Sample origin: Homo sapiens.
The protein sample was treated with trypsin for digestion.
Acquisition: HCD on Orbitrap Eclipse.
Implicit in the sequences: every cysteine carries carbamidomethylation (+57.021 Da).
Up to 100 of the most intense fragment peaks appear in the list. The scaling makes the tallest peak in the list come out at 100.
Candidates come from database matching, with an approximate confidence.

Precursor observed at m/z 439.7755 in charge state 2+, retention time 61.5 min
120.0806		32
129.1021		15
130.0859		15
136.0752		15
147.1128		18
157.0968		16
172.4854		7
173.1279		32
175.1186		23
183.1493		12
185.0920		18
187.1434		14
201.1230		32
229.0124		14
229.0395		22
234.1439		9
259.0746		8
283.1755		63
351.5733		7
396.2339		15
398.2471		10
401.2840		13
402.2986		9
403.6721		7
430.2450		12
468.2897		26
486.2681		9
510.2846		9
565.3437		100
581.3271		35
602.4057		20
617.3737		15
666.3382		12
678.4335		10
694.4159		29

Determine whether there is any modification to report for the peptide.
No.

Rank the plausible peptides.
SLIPPVPR, 95%

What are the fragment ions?
173.13	a2
175.12	y1
201.12	b2
283.18	y5^2
468.29	y4
565.34	y5
678.43	y6

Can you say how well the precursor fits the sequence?
Taking 439.7765 as the calculated m/z, the error equals -2.4 ppm.